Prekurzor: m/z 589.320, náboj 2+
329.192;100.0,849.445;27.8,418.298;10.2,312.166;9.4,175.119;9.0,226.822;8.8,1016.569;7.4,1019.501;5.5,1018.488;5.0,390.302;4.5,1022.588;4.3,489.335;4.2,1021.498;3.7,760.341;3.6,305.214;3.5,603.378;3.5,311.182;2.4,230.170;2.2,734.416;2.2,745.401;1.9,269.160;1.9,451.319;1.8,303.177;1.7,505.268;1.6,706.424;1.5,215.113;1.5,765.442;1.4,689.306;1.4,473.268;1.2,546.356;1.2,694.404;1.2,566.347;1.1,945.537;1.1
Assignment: (tmtpro)-IAGGMDPGR
Chance of being right: 0.99
Modified residues: a TMTpro tag on the N-terminus | Formula: C43[13C]7H85N13[15N]2O15S | Calculated mass: 1176.6246 Da | Bond coverage: 7 of 8 | Protein match: Lipoprotein (Bd1037, Q6MP30) | Position in protein: 103-111 | Taxon: Bdellovibrio bacteriovorus | Neutral mass: 1176.625 Da | Order not shown by the fragments: P7-G8
Marked peaks: 175.12 is y1; 215.11 is y2-NH3; 305.21 is cleaved tag; 311.18 is y3-H2O; 312.17 is y3-NH3; 329.19 is y3; 390.30 is a1; 418.30 is b1; 489.34 is b2; 546.36 is b3; 603.38 is b4; 689.31 is y7; 706.42 is a5; 734.42 is b5; 760.34 is y8; 849.45 is b6

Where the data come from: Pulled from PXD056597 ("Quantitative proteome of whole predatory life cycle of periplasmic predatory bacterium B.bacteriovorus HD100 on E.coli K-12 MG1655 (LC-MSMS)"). Organism: Bdellovibrio bacteriovorus HD100. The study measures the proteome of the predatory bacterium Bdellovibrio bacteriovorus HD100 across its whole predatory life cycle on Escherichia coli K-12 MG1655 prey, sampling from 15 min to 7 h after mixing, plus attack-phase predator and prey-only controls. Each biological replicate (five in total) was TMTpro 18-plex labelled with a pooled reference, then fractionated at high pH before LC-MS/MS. Experimental condition: strain: HD100 and K-12 MG1655; material: cell pellet; genotype: wild type; medium: Ca/HEPES buffer. The protein sample was treated with trypsin for digestion. Instrument = Orbitrap Fusion Lumos.